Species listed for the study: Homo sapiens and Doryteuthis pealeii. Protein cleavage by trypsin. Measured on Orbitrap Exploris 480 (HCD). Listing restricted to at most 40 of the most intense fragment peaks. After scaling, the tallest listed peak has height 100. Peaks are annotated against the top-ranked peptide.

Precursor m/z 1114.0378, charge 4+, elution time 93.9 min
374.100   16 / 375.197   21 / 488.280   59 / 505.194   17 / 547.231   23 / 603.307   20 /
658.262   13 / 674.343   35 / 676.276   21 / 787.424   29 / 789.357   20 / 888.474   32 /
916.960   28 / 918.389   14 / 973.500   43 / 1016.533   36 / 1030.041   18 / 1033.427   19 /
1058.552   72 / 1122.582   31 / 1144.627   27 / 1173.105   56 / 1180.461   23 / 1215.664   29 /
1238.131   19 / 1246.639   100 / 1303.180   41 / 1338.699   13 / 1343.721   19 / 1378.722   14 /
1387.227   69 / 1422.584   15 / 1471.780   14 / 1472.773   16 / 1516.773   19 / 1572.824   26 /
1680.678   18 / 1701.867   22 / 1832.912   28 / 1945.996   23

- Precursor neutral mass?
  4452.122 Da, found by subtracting 1.00728 from the m/z and multiplying the difference by 4.

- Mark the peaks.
  375.197	y3 +EAR
488.280	y4 +I
603.307	y5 +D
674.343	y6 +A
787.424	y7 +L
888.474	y8 +T
1016.533	y9 +Q
1144.627	y10 +K
1215.664	y11 +A
1343.721	y12 +Q
1471.780	y13 +Q
1572.824	y14 +T
1701.867	y15 +E
1832.912	y16 +M
916.960	y16 2+
1945.996	y17 +I
973.500	y17 2+
1030.041	y18 2+ +I
1058.552	y19 2+ +G
1122.582	y20 2+ +Q
1173.105	y21 2+ +T
1246.639	y22 2+ +F
1303.180	y23 2+ +I
1338.699	y24 2+ +A
1387.227	y25 2+ +P
547.231	b5
676.276	b6 +E
789.357	b7 +L
1033.427	b9 +ED
1180.461	b10 +M(ox)
1422.584	b12 +LE
1680.678	b15 +SGN
1238.131	y22-NH3 2+
1378.722	y25-NH3 2+
658.262	b6-H2O
505.194	int LEDM(ox)
1472.773	y13 isotope

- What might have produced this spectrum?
  TTTNEELEDM(ox)LESGNPAIFTQGIIMETQQAKQTLADIEAR 0.99

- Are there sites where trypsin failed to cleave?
  Missed after K31; count 1.